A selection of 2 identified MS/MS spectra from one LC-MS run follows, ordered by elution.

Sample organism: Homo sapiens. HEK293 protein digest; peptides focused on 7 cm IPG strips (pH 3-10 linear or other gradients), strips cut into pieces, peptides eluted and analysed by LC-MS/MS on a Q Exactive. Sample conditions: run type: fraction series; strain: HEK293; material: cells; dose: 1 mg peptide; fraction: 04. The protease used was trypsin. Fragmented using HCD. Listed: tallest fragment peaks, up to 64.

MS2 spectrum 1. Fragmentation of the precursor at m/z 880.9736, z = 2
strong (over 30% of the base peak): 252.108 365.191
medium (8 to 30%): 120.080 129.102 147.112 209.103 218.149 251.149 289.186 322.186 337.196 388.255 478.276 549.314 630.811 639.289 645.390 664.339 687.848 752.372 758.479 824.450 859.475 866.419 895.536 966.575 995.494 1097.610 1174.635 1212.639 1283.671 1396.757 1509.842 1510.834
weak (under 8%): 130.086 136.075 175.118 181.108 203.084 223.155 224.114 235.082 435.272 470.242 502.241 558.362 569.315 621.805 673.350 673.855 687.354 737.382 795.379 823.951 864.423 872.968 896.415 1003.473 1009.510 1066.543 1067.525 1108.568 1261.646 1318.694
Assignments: 147.112 (y1), 218.149 (y2), 289.186 (y3), 388.255 (y4), 558.362 (y6), 645.390 (y7), 758.479 (y8), 895.536 (y9), 966.575 (y10), 1097.610 (y11), 1212.639 (y12), 1283.671 (y13), 1396.757 (y14), 1509.842 (y15), 823.951 (y16++), 252.108 (b2), 365.191 (b3), 478.276 (b4), 549.314 (b5), 664.339 (b6), 795.379 (b7), 866.419 (b8), 1003.473 (b9), 502.241 (b9++), 630.811 (b12++), 687.354 (b13++), 129.102 (y1-H2O), 130.086 (y1-NH3), 621.805 (b12-H2O++), 224.114 (a2), 337.196 (a3), 181.108 (internal-AH-CO), 203.084 (internal-MA), 209.103 (internal-AH), 223.155 (internal-HL-CO), 251.149 (internal-HL), 322.186 (internal-AHI), 435.272 (internal-HLLA), 824.450 (y16++ isotope), 1510.834 (y15 isotope)
Shortlist:
1. [Carbamyl]-AHLLADMAHISGLVAAK (99%)
Mass error: -4.4 ppm
Explained intensity: 77%
Bond coverage: 16 of 16

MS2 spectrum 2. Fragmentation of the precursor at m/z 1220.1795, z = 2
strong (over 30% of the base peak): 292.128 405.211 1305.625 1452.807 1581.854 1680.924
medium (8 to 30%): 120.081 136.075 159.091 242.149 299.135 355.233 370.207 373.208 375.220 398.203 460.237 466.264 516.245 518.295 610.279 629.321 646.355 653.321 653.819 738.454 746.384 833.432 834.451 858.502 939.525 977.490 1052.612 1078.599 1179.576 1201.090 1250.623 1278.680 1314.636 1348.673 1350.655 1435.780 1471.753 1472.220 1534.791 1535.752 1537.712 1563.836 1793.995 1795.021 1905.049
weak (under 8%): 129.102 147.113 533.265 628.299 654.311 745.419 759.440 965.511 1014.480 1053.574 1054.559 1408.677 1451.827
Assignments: 147.113 (y1), 375.220 (y3), 738.454 (y6), 939.525 (y8), 1052.612 (y9), 1452.807 (y13), 1581.854 (y14), 1680.924 (y15), 1793.995 (y16), 292.128 (b2), 405.211 (b3), 518.295 (b4), 646.355 (b5), 759.440 (b6), 858.502 (b7), 129.102 (y1-H2O), 1435.780 (y13-NH3), 1563.836 (y14-H2O), 1905.049 (y17-NH3), 629.321 (b5-NH3), 242.149 (internal-QL), 355.233 (internal-QLL), 120.081 (immonium F), 136.075 (immonium Y)
Shortlist:
1. YQLLQLVEPFGVISNHLILN[Deamidated]K (99%)
Mass error: -5.3 ppm
Explained intensity: 52%
Bond coverage: 12 of 20